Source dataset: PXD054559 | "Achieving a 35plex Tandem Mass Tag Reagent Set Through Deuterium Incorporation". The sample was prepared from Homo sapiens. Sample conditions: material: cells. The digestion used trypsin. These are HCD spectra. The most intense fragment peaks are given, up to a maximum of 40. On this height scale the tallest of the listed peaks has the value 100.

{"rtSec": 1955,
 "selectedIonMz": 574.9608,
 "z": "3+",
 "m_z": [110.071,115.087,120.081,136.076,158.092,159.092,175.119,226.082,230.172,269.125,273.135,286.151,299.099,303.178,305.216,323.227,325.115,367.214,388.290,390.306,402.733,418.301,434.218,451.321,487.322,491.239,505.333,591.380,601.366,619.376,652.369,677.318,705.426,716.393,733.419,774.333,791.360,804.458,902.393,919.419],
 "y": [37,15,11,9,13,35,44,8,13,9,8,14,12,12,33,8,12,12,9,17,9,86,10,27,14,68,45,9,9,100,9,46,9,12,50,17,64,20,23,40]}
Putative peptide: [+304.2071]-LSNNAQNWGMQR
Conf.: 0.99
Alternative assignments: n/a
Mods: a TMTpro tag on the N-terminus
Calculated mass: 1721.8592 Da
Bonds covered: 11 of 11
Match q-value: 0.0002
Protein: Bifunctional 3'-phosphoadenosine 5'-phosphosulfate synthase 1 (PAPSS1, O43252)
Location: 13-24
Species: Homo sapiens
Order not shown by the fragments: none
Fragment annotation: 619.376 is b3+, 418.301 is b1+, 491.239 is y4+, 791.360 is y6+, 733.419 is b4+, 677.318 is y5+, 505.333 is b2+, 175.119 is y1+, 919.419 is y7+, 159.092 is W immonium, 305.216 is whole tag, 902.393 is y7-NH3+, 804.458 is b5+, 774.333 is y6-NH3+, 390.306 is a1+, 286.151 is y2-NH3+, 487.322 is b2-H2O+, 158.092 is y1-NH3+, 303.178 is y2+, 716.393 is b4-NH3+, 434.218 is y3+, 601.366 is b3-H2O+, 591.380 is a3+, 705.426 is a4+